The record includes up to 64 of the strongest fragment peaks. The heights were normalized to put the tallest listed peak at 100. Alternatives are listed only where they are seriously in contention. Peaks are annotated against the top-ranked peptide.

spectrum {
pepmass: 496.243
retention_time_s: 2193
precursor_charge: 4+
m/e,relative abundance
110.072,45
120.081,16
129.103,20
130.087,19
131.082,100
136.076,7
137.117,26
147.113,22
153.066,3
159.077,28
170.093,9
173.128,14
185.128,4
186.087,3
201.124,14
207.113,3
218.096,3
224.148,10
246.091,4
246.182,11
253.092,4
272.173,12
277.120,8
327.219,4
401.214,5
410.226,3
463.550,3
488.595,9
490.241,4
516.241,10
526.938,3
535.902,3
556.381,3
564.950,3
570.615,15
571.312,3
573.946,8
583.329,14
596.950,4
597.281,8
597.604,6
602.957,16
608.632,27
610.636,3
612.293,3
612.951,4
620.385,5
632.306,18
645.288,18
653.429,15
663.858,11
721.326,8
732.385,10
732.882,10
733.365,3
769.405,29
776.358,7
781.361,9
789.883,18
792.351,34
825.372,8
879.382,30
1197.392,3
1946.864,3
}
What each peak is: 110.072 imm H | 120.081 imm F | 129.103 y1-H2O | 130.087 y1-NH3 | 131.082 a2 | 147.113 y1 | 159.077 b2 | 186.087 int. AN | 218.096 int. NM-CO | 246.091 int. NM | 246.182 y2 | 253.092 int. DH | 488.595 y11+++ | 526.938 y12+++ | 570.615 y13+++ | 608.632 y14+++ | 632.306 y15+++ | 663.858 y10++ | 732.385 y11++ | 732.882 y11++ iso1
Candidates:
- SANMDHWQQRFPTHVK, 99%
Chemical formula: C87H128N28O24S; Explained intensity: 48%; Bonds covered: 8 of 15; Source protein: Methionine adenosyltransferase 2 subunit beta (MAT2B, Q9NZL9); Location: 210-225; Protein's organism: Homo sapiens; Neutral mass: 1980.943 Da; Residues whose order the peaks leave open: W7-H14

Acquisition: Sample: Homo sapiens. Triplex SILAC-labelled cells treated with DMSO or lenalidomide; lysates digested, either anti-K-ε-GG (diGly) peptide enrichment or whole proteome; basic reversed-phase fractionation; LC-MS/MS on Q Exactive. Digestion of the proteins employed trypsin. The data were collected using HCD fragmentation.